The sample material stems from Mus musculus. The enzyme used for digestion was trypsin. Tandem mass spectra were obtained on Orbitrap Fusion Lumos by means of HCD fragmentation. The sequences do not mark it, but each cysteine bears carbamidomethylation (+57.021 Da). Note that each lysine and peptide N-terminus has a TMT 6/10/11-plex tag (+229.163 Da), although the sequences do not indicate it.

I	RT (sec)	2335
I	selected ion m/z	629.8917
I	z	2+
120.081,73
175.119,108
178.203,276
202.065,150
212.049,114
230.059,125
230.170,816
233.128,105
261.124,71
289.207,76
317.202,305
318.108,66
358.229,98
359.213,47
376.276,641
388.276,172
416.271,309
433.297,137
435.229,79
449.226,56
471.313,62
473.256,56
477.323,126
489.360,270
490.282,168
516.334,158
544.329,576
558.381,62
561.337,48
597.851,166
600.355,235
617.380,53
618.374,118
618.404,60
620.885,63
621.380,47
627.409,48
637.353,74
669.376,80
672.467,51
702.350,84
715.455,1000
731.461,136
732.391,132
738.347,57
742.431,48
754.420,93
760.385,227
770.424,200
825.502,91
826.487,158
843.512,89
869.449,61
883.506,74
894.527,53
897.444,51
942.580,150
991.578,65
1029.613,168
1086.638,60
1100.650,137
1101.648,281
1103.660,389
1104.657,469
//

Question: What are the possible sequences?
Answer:
* SVQPELK, probability 99%

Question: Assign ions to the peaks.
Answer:
230.170  intact tag
289.207  a1
317.202  b1
358.229  y4(2+)
376.276  y1
388.276  a2
416.271  b2
489.360  y2
516.334  a3
544.329  b3
618.404  y3
620.885  p-H2O(2+)
621.380  p-NH3(2+)
715.455  y4
742.431  a5
770.424  b5
825.502  y5-H2O
826.487  y5-NH3
843.512  y5
883.506  b6
942.580  y6